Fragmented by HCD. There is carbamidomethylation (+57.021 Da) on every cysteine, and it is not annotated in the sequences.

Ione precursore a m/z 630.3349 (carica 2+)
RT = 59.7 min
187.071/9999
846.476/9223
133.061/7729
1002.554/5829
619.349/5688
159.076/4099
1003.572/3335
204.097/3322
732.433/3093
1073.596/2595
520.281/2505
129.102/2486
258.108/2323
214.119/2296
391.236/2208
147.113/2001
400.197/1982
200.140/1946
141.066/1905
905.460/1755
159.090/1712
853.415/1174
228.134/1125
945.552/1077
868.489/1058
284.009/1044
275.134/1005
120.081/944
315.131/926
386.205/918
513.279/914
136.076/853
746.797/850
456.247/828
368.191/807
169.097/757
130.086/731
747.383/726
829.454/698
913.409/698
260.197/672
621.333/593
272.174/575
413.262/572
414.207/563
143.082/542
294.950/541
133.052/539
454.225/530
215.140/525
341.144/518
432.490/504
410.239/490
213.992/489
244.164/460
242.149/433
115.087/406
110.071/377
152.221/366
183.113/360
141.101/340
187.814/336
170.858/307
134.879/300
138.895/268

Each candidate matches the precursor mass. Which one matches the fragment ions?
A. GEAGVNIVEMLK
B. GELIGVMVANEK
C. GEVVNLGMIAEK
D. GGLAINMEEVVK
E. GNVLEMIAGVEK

Select A (GEAGVNIVEMLK). Matches among the b and y ions: 13 for A, 3 for B, 3 for C, 2 for D and 1 for E.

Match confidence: 0.99
Explained peaks: 147.113 is y1; 260.197 is y2; 391.236 is y3; 520.281 is y4; 619.349 is y5; 732.433 is y6; 846.476 is y7; 945.552 is y8; 1002.554 is y9; 1073.596 is y10; 187.071 is b2; 258.108 is b3; 315.131 is b4; 129.102 is y1-H2O; 130.086 is y1-NH3; 829.454 is y7-NH3; 159.076 is a2; 621.333 is parent-H2O^2; 200.140 is NI-CO internal; 214.119 is VN internal; 228.134 is NI internal; 456.247 is NIVE internal